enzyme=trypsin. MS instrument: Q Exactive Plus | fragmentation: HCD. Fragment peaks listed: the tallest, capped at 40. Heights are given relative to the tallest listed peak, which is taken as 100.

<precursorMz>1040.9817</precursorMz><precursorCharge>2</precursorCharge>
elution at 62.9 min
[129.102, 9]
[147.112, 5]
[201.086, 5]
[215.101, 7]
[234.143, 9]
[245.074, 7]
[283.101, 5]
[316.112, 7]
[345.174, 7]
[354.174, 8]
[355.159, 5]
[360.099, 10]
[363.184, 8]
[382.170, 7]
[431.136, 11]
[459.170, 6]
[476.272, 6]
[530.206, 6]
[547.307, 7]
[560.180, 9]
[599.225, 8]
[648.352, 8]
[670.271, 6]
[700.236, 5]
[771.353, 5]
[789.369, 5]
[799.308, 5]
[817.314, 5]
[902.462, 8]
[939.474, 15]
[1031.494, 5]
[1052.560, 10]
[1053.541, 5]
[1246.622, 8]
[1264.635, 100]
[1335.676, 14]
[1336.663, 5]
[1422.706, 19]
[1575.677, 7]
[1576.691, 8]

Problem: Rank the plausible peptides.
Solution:
* VDEDAESAPDLGSFTAIESK (0.99)

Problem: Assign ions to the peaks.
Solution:
- 129.102: y(1)-H2O
- 147.112: y(1)
- 201.086: internal AE
- 215.101: b(2)
- 234.143: y(2)
- 245.074: internal DE
- 316.112: internal EDA
- 345.174: y(3)-H2O
- 360.099: internal DED
- 363.184: y(3)
- 431.136: internal DEDA
- 459.170: b(4)
- 476.272: y(4)
- 530.206: b(5)
- 547.307: y(5)
- 648.352: y(6)
- 799.308: b(8)-H2O
- 817.314: b(8)
- 939.474: y(9)
- 1052.560: y(10)
- 1246.622: y(12)-H2O
- 1264.635: y(12)
- 1335.676: y(13)
- 1422.706: y(14)

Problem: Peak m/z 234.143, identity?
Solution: m/z 234.143 is assigned as y(2), that is, the last 2 residues (SK), charge 1+.

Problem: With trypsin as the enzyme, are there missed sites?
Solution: Zero missed sites.